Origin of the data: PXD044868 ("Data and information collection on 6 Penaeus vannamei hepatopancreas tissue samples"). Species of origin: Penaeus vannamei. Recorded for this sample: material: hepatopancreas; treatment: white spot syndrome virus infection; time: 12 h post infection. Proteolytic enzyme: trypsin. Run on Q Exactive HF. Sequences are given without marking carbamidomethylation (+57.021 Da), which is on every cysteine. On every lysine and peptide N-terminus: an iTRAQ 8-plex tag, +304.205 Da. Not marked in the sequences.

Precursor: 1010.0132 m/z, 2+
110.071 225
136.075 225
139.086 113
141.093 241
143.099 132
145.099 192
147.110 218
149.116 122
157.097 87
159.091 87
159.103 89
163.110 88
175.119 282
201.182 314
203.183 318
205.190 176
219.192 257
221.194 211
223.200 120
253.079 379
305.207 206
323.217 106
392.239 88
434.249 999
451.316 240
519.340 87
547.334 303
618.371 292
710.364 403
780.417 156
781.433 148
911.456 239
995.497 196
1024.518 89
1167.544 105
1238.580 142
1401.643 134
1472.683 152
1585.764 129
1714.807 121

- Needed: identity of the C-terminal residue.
  Arginine, R.

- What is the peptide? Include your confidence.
  EIAYAGDVADQMYIR
Posterior probability: 99%
Also possible: none

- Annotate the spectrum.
  136.075 → imm Y
175.119 → y1
434.249 → b1
519.340 → a2
547.334 → b2
618.371 → b3
710.364 → y5
781.433 → b4
995.497 → y8
1024.518 → b7
1167.544 → y10
1238.580 → y11
1401.643 → y12
1472.683 → y13
1585.764 → y14
1714.807 → b13-NH3

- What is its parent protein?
  Putative von Willebrand factor A domain-containing protein 7 (C7M84_010982, A0A3R7NYX3), residues 605 to 619.

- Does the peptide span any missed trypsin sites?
  Missed sites: 0.

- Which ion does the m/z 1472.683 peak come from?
  m/z 1472.683 is y13: the last 13 residues (AYAGDVADQMYIR), charge 1+.

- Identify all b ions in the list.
  b1, b2, b3, b4 and b7.